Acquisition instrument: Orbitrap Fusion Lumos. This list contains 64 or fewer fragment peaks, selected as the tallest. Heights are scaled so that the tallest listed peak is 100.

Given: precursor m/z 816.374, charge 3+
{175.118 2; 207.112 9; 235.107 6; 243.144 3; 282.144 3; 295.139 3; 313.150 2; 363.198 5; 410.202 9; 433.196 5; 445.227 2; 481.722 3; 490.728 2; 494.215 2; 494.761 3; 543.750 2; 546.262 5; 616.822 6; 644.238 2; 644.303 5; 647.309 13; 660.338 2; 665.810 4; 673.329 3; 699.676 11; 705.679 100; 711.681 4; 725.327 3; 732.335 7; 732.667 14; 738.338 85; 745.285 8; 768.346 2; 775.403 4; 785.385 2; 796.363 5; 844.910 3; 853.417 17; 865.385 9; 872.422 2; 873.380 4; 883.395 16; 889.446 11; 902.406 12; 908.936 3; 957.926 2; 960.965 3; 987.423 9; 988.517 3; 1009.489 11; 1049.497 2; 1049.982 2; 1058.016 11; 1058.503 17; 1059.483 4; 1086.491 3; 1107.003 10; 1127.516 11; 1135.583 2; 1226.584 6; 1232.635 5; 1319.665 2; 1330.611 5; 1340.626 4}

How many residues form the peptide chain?
Residues: 22.

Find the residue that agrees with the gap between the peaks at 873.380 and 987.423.
The gap comes to 114.043. The residue that fits is asparagine (N), residue mass 114.043.

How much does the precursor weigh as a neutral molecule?
Subtract 1.00728 from the m/z and multiply the result by 3: 2446.100 Da.

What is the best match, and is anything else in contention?
YAPPSQPSMASPFVNKTNS(+79.97)STR (85%) / YAPPSQPSMASPFVNKTNSS(+79.97)TR (5%)
Too few site-determining ions to place the modification firmly.

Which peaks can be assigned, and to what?
175.12 [y(1)], 207.11 [a(2)], 235.11 [b(2)], 243.14 [int. NK], 282.14 [int. PPS], 295.14 [int. PSQ-H2O], 313.15 [int. PSQ], 363.20 [y(3)], 410.20 [int. PPSQ], 445.23 [y(8)-H3PO4(2+)], 494.22 [y(8)(2+)], 494.76 [y(9)-H3PO4(2+)], 543.75 [y(9)(2+)], 546.26 [y(5)-H3PO4], 616.82 [y(11)-H3PO4(2+)], 644.24 [y(5)], 644.30 [b(6)], 647.31 [y(6)-H3PO4], 660.34 [y(12)-H3PO4(2+)], 665.81 [y(11)(2+)], 738.34 [y(20)(3+)], 745.29 [y(6)], 775.40 [y(7)-H3PO4], 853.42 [y(16)-H3PO4(2+)], 873.38 [y(7)], 889.45 [y(8)-H3PO4], 957.93 [y(17)-NH3(2+)], 960.97 [y(18)-H3PO4(2+)], 987.42 [y(8)], 988.52 [y(9)-H3PO4], 1009.49 [y(19)-H3PO4(2+)], 1058.02 [y(20)-H3PO4(2+)], 1058.50 [y(20)-H3PO4(2+) 13C], 1086.49 [y(9)], 1107.00 [y(20)(2+)], 1135.58 [y(10)-H3PO4], 1232.64 [y(11)-H3PO4], 1319.67 [y(12)-H3PO4], 1330.61 [y(11)]